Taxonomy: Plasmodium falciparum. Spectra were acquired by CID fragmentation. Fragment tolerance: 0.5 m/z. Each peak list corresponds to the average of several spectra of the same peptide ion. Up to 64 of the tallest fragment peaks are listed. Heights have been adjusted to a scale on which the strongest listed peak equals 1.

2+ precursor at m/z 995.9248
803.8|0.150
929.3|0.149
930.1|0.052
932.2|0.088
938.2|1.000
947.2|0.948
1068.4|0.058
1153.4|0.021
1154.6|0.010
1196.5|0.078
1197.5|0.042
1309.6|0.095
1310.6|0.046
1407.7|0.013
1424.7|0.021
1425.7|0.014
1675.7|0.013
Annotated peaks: 803.8 y14-H2O 2+ or y14-NH3 2+, 947.2 p-H3PO4 2+, 1068.4 y9, 1153.4 b10, 1154.6 b10 M+1, 1196.5 y10, 1197.5 y10 M+1, 1309.6 y11, 1310.6 y11 M+1, 1407.7 y12-NH3, 1424.7 y12, 1425.7 y12 M+1
Best match: IS(+79.97)SQADIKDDTTC(+57.02)NSQK
Match probability: 45%
Runners-up: ISS(+79.97)QADIKDDTTC(+57.02)NSQK [45%]